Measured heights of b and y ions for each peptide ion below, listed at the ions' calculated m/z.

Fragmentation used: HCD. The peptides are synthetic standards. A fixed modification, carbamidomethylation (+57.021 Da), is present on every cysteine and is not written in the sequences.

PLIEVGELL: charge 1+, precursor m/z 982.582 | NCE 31
211.144 58 b2
245.186 4 y2
324.228 34 b3
453.271 100 b4
530.318 4 y5
552.339 29 b5
609.361 13 b6
659.361 4 y6
738.403 36 b7
772.445 2 y7
851.487 10 b8

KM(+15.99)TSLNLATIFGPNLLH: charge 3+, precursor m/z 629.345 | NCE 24
156.077 9 y1
269.161 4 y2
297.174 3 y5(2+)
325.685 4 y6(2+)
399.219 15 y7(2+)
402.718 20 b7(2+)
438.236 16 b8(2+)
455.761 7 y8(2+)
488.760 28 b9(2+)
506.285 4 y9(2+)
545.302 5 b10(2+)
593.341 34 y5
618.836 5 b11(2+)
647.347 7 b12(2+)
650.362 67 y6
691.344 20 b6
797.430 100 y7
804.428 13 b7
875.466 16 b8
910.515 12 y8
976.513 21 b9
1011.562 21 y9
1082.599 3 y10
1089.597 13 b10

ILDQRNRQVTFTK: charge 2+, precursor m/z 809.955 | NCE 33
147.113 3 y1
248.160 10 y2
395.229 3 y3
496.277 6 y4
595.345 3 y5
639.357 100 y10(2+)
686.378 3 b11(2+)
696.871 6 y11(2+)
723.404 6 y6
736.902 10 b12(2+)

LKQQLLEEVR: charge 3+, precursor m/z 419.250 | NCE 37
175.119 74 y1
242.186 13 b2
249.655 2 b4(2+)
274.187 49 y2
370.245 12 b3
403.230 42 y3
498.303 12 b4
532.273 100 y4
611.388 6 b5
645.357 42 y5
758.441 7 y6
886.499 3 y7
1014.558 2 y8

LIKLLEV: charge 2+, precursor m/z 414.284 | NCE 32
118.086 77 y1
227.175 40 b2
234.681 1 b4(2+)
247.129 12 y2
355.270 63 b3
360.213 10 y3
468.354 49 b4
473.297 5 y4
581.438 15 b5
601.392 100 y5
710.481 12 b6
714.476 27 y6

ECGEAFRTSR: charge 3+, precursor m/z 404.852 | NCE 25
260.154 2 y4(2+)
333.688 5 y5(2+)
369.206 22 y6(2+)
433.728 8 y7(2+)
462.238 100 y8(2+)
542.254 9 y9(2+)

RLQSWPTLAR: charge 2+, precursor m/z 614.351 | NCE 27
175.119 100 y1
359.240 8 y3
398.251 6 b3
435.235 6 b7(2+)
485.283 8 b4
491.777 3 b8(2+)
527.296 8 b9(2+)
557.341 19 y5
671.362 42 b5
743.420 8 y6
830.452 8 y7
869.463 22 b7
958.510 11 y8
982.547 25 b8
1053.584 69 b9
1071.595 36 y9